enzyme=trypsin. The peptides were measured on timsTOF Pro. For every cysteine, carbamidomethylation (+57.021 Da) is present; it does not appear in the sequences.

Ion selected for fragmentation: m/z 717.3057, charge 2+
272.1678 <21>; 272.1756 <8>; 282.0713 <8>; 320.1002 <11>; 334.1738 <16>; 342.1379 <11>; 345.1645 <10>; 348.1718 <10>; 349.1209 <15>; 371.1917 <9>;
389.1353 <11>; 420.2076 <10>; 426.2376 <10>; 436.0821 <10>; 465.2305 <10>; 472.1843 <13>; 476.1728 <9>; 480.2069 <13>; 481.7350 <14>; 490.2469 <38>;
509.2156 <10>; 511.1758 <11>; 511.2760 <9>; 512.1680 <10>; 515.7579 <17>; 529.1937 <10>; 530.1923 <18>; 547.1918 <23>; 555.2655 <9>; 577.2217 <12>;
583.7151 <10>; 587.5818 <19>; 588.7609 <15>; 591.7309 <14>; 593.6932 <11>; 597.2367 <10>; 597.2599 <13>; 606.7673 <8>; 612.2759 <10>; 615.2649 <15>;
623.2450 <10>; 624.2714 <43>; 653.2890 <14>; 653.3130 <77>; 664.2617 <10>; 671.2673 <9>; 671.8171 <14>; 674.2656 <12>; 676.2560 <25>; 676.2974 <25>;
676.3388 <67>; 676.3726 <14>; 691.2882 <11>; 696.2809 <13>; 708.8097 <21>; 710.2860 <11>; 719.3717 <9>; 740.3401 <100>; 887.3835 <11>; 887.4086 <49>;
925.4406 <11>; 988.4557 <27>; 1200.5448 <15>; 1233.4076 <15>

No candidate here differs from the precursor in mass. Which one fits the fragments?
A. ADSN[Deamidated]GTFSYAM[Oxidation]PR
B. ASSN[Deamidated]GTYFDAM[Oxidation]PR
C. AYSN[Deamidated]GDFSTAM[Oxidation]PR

ADSN[Deamidated]GTFSYAM[Oxidation]PR (A).

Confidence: fairly confident
Peak identities: 272.18 y2, 389.14 b4, 490.25 y4, 529.19 b6-H2O, 547.19 b6, 615.26 y11-H2O^2+, 624.27 y11^2+, 653.31 y5, 676.26 b7-H2O, 676.34 y6-CH4SO, 740.34 y6, 887.41 y7, 988.46 y8